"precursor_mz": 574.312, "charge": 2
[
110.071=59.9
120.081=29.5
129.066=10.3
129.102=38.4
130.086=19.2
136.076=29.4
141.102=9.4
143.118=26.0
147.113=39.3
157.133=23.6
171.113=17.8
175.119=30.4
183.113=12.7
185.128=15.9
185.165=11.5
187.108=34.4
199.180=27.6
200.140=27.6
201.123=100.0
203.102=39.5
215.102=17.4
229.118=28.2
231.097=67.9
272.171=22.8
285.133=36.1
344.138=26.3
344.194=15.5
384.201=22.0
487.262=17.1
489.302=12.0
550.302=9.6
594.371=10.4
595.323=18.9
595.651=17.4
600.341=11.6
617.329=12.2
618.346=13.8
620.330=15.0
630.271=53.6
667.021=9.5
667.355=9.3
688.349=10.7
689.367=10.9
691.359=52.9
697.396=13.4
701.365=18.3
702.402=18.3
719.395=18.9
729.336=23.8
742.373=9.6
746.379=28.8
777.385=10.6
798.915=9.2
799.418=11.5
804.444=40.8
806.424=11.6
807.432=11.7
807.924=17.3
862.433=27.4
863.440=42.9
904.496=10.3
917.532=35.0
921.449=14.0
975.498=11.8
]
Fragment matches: 147.113 -> y1+ +K, 620.330 -> y6+, 691.359 -> y7+ +A, 804.444 -> y8+ +L, 917.532 -> y9+ +L, 231.097 -> b2+ +TE, 129.102 -> y1-H2O+, 130.086 -> y1-NH3+, 203.102 -> a2+
Hits:
- TELLAADSLSK 99%
Formula: C49H86N12O19
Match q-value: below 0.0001
Measured neutral mass: 1146.609 Da
Residues the ladder does not order: T1-E2, A6-S10

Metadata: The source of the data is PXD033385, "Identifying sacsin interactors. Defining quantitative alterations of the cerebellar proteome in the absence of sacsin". The study's record names Homo sapiens and Mus musculus. Mouse cerebellum lysed in 8 M urea, in-solution trypsin digestion, label-free nLC-ESI-MS/MS on Orbitrap Exploris 480; sacsin immunoprecipitation eluates from differentiated SH-SY5Y cells analysed on Q Exactive HF. Digestion enzyme: trypsin. Fragmentation = HCD.